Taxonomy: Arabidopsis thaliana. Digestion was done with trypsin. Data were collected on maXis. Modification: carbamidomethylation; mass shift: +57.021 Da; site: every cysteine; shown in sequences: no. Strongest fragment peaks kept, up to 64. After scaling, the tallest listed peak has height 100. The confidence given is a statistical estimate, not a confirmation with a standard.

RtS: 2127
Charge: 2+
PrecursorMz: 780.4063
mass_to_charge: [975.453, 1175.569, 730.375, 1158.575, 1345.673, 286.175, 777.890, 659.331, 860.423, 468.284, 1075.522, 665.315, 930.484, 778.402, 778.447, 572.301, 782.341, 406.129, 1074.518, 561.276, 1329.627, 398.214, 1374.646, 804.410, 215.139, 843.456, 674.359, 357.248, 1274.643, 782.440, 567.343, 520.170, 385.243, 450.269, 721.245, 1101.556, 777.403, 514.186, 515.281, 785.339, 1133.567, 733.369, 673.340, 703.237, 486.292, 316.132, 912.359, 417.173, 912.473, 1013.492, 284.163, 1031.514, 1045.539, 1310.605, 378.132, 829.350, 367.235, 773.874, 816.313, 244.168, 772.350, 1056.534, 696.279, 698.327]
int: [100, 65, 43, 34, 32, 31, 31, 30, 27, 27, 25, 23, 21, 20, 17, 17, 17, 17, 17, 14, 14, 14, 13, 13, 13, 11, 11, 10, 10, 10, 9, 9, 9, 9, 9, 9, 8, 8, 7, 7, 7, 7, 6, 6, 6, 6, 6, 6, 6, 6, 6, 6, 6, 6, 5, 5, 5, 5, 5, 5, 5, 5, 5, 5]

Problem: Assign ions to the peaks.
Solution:
| m/z | ion |
|---|---|
| 398.21 | y3 +NHK |
| 561.28 | y4 +Y |
| 674.36 | y5 +I |
| 860.42 | y7 +GE |
| 975.45 | y8 +N[Deamidated] |
| 1074.52 | y9 +V |
| 1175.57 | y10 +T |
| 1274.64 | y11 +V |
| 1345.67 | y12 +A |
| 673.34 | y12++ |
| 215.14 | b2 +TI |
| 286.18 | b3 +A |
| 385.24 | b4 +V |
| 486.29 | b5 +T |
| 367.24 | b4-H2O |
| 468.28 | b5-H2O |
| 567.34 | b6-H2O |
| 357.25 | a4 |

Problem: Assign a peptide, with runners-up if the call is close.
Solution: TIAVTVN[Deamidated]GEIYNHK - 0.99